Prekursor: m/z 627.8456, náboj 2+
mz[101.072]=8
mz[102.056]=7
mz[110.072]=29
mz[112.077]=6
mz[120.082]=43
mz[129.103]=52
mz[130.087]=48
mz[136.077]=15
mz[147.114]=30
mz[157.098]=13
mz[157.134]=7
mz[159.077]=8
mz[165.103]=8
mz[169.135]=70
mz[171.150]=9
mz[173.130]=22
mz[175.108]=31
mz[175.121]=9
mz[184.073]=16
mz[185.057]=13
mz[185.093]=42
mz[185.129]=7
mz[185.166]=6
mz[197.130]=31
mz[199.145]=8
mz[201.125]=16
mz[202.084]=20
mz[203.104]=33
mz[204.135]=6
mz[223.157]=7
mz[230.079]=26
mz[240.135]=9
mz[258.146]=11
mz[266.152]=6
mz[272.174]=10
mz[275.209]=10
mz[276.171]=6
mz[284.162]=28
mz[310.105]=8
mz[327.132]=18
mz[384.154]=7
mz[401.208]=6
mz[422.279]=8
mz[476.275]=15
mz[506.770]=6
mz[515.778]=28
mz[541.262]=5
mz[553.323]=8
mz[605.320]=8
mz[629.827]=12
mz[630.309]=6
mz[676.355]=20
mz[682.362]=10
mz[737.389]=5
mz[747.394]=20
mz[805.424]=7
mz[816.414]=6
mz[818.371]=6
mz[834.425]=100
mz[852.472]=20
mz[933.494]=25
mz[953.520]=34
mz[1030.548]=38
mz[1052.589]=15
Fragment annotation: 147.11 [y1], 275.21 [y2], 422.28 [y3], 553.32 [y4], 682.36 [y5], 852.47 [y7], 953.52 [y8], 1052.59 [y9], 203.10 [b2], 129.10 [y1-H2O], 130.09 [y1-NH3], 185.09 [b2-H2O], 284.16 [b3-H2O], 175.11 [a2], 240.14 [int(VTG-H2O)], 258.15 [int(VTG)], 401.21 [int(TGIE)], 102.06 [imm E], 120.08 [imm F]
Candidate sequences:
#1 TTVTGIEMFKK, probability 99%
Modifications: none
Chemical formula: C56H95N13O17S
Mass error: +6.1 ppm
Explained intensity: 38%
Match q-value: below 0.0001
Observed mass: 1253.677 Da
Residues whose order the peaks leave open: G5-I6

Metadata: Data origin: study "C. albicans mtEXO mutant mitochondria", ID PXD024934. This sample is of Candida albicans origin. Sample details: material: isolated mitochondria; extract: FASP trypsin digest. The enzyme used for digestion was trypsin. The mass spectrometer used was LTQ Orbitrap Elite, with HCD as the fragmentation method.